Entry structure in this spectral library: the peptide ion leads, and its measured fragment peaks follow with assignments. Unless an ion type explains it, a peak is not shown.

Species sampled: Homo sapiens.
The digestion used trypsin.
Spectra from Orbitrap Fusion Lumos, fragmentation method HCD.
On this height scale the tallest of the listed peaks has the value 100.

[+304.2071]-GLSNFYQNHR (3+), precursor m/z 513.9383
676.395 / 100 <b4>, 120.081 / 99 <immonium F>, 554.279 / 78 <y4>
717.342 / 78 <y5>, 475.320 / 65 <b2>, 136.076 / 54 <immonium Y>
362.236 / 45 <b1>, 562.352 / 39 <b3>, 175.119 / 37 <y1>
426.221 / 33 <y3>, 864.411 / 26 <y6>, 823.463 / 24 <b5>
537.253 / 24 <y4-NH3>, 544.342 / 24 <b3-H2O>, 312.178 / 17 <y2>
447.325 / 15 <a2>, 795.469 / 13 <a5>, 700.316 / 13 <y5-NH3>
110.071 / 13 <immonium H>, 648.401 / 12 <a4>, 658.384 / 12 <b4-H2O>
409.194 / 10 <y3-NH3>, 978.453 / 10 <y7>, 536.269 / 9 <y4-H2O>
359.175 / 8 <y5^2+>, 305.214 / 7 <tag ion>, 295.151 / 6 <y2-NH3>
1065.484 / 6 <y8>, 534.357 / 5 <a3>, 252.109 / 5 <internal NH>
847.384 / 5 <y6-NH3>, 269.130 / 4 <y4-NH3^2+>, 380.167 / 4 <internal QNH>
202.082 / 4 <internal SN>, 1048.459 / 4 <y8-NH3>, 158.092 / 3 <y1-NH3>
Assignment confidence: firm, 99%